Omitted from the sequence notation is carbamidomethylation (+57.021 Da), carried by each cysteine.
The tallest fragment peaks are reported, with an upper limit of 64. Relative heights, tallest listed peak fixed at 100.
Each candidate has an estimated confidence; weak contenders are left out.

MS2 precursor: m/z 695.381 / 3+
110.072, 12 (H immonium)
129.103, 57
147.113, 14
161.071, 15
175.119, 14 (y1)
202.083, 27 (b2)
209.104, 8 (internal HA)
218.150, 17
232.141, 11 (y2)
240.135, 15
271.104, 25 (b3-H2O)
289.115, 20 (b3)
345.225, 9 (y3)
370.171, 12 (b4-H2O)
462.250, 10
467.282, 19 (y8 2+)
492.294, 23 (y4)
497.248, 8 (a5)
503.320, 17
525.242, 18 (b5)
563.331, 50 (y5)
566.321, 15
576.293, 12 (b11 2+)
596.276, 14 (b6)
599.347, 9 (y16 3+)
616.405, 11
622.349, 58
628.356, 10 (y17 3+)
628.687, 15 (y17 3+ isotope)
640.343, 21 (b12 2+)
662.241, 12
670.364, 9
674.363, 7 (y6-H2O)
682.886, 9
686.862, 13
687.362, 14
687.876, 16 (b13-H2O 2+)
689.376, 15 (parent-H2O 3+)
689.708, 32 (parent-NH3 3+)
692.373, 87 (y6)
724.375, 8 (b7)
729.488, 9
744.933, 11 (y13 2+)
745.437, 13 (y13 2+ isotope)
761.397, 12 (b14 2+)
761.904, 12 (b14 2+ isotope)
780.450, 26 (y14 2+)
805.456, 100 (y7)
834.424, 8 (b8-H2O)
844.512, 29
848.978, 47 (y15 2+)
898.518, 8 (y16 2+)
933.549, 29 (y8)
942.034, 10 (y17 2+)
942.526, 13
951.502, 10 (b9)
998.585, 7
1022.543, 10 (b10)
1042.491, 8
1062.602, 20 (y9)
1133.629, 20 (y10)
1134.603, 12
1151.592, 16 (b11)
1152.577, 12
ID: SNSVHAKQVAEKLEAFLGR 99%
Share of listed intensity explained: 70%
Protein match: Sentrin-specific protease 8 (SENP8, Q96LD8)

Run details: Organism(s): Homo sapiens. The enzyme used for digestion was trypsin. MS2 fragmentation method: HCD.